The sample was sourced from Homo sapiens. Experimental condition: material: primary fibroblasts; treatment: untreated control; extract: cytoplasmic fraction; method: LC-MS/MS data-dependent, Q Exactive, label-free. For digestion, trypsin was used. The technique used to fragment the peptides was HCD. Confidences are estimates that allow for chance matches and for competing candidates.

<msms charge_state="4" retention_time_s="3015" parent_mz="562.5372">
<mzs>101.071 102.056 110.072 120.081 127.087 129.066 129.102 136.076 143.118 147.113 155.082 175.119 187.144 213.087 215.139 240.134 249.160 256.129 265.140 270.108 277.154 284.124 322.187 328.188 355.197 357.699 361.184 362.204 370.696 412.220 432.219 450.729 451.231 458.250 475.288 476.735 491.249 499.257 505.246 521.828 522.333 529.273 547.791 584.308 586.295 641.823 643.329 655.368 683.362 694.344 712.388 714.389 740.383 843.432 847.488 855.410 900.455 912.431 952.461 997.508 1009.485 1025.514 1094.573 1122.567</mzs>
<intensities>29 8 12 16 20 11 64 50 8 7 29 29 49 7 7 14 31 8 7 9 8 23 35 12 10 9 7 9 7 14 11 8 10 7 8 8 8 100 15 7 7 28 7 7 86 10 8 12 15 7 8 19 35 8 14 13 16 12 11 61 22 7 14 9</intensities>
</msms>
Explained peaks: 175.119 y(1) | 361.184 y(3) | 432.219 y(4) | 529.273 y(5) | 265.140 y(5) 2+ | 586.295 y(6) | 714.389 y(7) | 357.699 y(7) 2+ | 843.432 y(8) | 900.455 y(9) | 450.729 y(9) 2+ | 997.508 y(10) | 499.257 y(10) 2+ | 584.308 y(12) 2+ | 641.823 y(13) 2+ | 129.066 b(2) | 643.329 b(7) | 740.383 b(8) | 370.696 b(8) 2+ | 694.344 b(16)-NH3 2+ | 101.071 a(2) | 712.388 a(8) | 127.087 internal PG-CO | 155.082 internal PG | 213.087 internal PN(+0.98) | 270.108 internal GPN(+0.98) | 284.124 internal PGE | 412.220 internal PGEK | 458.250 internal PGFR | 102.056 Imm-E | 120.081 Imm-F
Likeliest peptide: GAPGFRGPAGPN(+0.98)GIPGEKGPAGER
Est. probability: 99%
Other contenders: none found
Modifications: deamidation on N12
Formula: C97H151N31O31
Monoisotopic mass: 2246.1192 Da
Matched intensity: 55%
Bond coverage: 14 of 23
Protein's organism: Homo sapiens
Order taken from the database: G1-A2, P3-G7, A9-P11, G13-I14, G22-E23